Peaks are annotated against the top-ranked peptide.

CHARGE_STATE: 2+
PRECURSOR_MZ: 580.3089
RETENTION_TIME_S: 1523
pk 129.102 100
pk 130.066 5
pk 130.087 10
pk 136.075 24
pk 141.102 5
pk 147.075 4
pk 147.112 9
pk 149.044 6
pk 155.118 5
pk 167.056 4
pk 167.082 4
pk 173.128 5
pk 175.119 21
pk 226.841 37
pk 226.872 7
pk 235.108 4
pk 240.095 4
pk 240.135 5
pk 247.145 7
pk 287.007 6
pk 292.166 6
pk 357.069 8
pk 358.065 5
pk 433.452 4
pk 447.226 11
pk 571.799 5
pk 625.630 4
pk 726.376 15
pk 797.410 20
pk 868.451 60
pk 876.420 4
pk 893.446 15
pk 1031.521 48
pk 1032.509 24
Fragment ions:
175.119,y1
726.376,y6
797.410,y7
868.451,y8
1031.521,y9
292.166,b2
571.799,precursor-NH3^2+
136.075,immonium Y
Candidate: KYAASSYLTR (99%)
Mods: none; Elemental formula: C52H82N14O16; Theoretical neutral mass: 1158.6033 Da; Precursor error: -0.1 ppm; Share of listed intensity explained: 40%; Bond coverage: 5 of 9; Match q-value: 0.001; Order taken from the database: S5-T9

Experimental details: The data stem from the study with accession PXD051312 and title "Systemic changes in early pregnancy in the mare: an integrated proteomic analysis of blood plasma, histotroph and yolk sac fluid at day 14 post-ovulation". The sample was prepared from Equus caballus. The sample: health: non-pregnant; time: day 14 post-ovulation. Cleaved with trypsin. MS/MS fragmentation: HCD.